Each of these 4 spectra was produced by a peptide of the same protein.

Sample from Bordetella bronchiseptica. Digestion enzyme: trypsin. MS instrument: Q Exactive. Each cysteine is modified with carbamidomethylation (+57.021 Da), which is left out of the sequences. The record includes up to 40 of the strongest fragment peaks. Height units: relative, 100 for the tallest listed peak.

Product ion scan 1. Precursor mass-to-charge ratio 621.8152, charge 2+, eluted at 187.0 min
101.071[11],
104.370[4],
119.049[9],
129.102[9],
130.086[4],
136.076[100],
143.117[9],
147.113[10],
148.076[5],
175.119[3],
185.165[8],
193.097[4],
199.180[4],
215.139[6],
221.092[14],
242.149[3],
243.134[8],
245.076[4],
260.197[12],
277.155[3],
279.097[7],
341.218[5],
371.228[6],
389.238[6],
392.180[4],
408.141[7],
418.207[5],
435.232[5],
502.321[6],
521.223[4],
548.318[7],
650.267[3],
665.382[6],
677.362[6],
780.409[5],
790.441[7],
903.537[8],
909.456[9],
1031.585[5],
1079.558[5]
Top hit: YGIEDYLELK
Est. probability: 99%
Also possible: none found
Marked peaks:
m/z 136.076: immonium Y
m/z 221.092: b2+
m/z 260.197: y2+
m/z 147.113: y1+
m/z 909.456: y7+
m/z 129.102: y1-H2O+
m/z 243.134: internal IE
m/z 279.097: internal DY
m/z 408.141: internal EDY
m/z 665.382: y5+
m/z 389.238: y3+
m/z 371.228: y3-H2O+
m/z 502.321: y4+
m/z 215.139: internal IE-CO
m/z 780.409: y6+
m/z 1079.558: y9+
m/z 193.097: a2+
m/z 392.180: internal DYL
m/z 521.223: internal IEDY
m/z 245.076: internal ED
m/z 130.086: y1-NH3+
m/z 277.155: internal YL
Likely co-fragmented peptide: VLQLLELPYR, 2+, precursor 622.37. Ions: y1+ 175.119, b3+ 341.218, y3+ 435.232, y4+ 548.318, y5+ 677.362, y6+ 790.441, y8+ 1031.585

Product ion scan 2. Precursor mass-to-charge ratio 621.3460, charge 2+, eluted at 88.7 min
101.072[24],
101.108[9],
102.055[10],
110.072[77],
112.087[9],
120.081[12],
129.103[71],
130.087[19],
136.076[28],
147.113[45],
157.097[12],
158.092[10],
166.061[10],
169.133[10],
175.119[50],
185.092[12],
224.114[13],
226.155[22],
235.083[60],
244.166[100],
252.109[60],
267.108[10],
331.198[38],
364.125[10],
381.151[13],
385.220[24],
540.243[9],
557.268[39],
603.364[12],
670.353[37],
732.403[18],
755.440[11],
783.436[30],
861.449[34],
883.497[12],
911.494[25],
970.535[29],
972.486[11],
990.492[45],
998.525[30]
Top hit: RIDGDILQSPK
Est. probability: 99%
Also possible: none found
Marked peaks:
m/z 244.166: y2+
m/z 129.103: y1-H2O+
m/z 147.113: y1+
m/z 557.268: b5+
m/z 331.198: y3+
m/z 670.353: b6+
m/z 783.436: b7+
m/z 998.525: b9+
m/z 970.535: a9+
m/z 911.494: b8+
m/z 101.072: immonium Q
m/z 385.220: b3+
m/z 226.155: y2-H2O+
m/z 130.087: y1-NH3+
m/z 883.497: a8+
m/z 755.440: a7+
m/z 101.108: immonium K
m/z 540.243: b5-NH3+
m/z 112.087: immonium R-NH3

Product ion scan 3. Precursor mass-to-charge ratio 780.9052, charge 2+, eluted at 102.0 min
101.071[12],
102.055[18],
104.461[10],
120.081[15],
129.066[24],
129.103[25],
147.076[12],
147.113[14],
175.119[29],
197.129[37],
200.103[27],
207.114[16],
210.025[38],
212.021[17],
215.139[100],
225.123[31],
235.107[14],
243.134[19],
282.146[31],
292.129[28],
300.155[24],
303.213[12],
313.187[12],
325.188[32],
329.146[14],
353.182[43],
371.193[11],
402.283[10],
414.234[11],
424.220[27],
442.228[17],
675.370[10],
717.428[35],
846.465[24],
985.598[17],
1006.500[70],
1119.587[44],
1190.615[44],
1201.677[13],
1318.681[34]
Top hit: EIGAALCESEVVRK
Est. probability: 99%
Also possible: none found
Marked peaks:
m/z 215.139: a2+
m/z 1006.500: y8+
m/z 1119.587: y9+
m/z 1190.615: y10+
m/z 353.182: b4-H2O+
m/z 717.428: y6+
m/z 1318.681: y12+
m/z 282.146: b3-H2O+
m/z 225.123: b2-H2O+
m/z 200.103: internal GAA
m/z 424.220: b5-H2O+
m/z 129.103: y1-H2O+
m/z 129.066: internal GA
m/z 846.465: y7+
m/z 300.155: b3+
m/z 243.134: b2+
m/z 102.055: a1+
m/z 442.228: b5+
m/z 147.113: y1+
m/z 303.213: y2+
m/z 313.187: internal IGAA
m/z 101.071: internal GA-CO
m/z 414.234: a5+
m/z 371.193: b4+
m/z 402.283: y3+

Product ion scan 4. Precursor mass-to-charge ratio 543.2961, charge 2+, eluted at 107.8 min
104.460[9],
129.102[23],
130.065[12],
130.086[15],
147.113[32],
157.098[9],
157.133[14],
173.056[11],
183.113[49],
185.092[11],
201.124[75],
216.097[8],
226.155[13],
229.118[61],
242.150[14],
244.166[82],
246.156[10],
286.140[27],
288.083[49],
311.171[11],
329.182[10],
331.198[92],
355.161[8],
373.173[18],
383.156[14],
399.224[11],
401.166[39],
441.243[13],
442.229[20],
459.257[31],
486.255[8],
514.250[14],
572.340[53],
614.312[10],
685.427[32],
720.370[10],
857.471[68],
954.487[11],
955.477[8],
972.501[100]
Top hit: IDGDILQSPK
Est. probability: 99%
Also possible: none found
Marked peaks:
m/z 972.501: y9+
m/z 331.198: y3+
m/z 244.166: y2+
m/z 201.124: a2+
m/z 857.471: y8+
m/z 229.118: b2+
m/z 572.340: y5+
m/z 288.083: internal DGD
m/z 401.166: b4+
m/z 147.113: y1+
m/z 685.427: y6+
m/z 459.257: y4+
m/z 286.140: b3+
m/z 129.102: y1-H2O+
m/z 442.229: y4-NH3+
m/z 373.173: a4+
m/z 130.086: y1-NH3+
m/z 242.150: internal LQ
m/z 514.250: b5+
m/z 383.156: b4-H2O+
m/z 441.243: y4-H2O+
m/z 226.155: y2-H2O+
m/z 185.092: internal SP
m/z 954.487: y9-H2O+
m/z 173.056: internal DG
m/z 311.171: internal LQS-H2O
m/z 399.224: internal GDIL
m/z 329.182: internal LQS
m/z 157.098: internal SP-CO
m/z 216.097: internal QS
m/z 955.477: y9-NH3+
m/z 486.255: a5+

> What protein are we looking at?
Succinate-semialdehyde dehydrogenase [NAD(P)+] (L490_1587, A0ABR4RCX0).

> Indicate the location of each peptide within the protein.
RIDGDILQSPK (130-140), IDGDILQSPK (131-140), EIGAALCESEVVRK (220-233), YGIEDYLELK (472-481).

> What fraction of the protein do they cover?
They account for 35 of the protein's 489 residues (7%).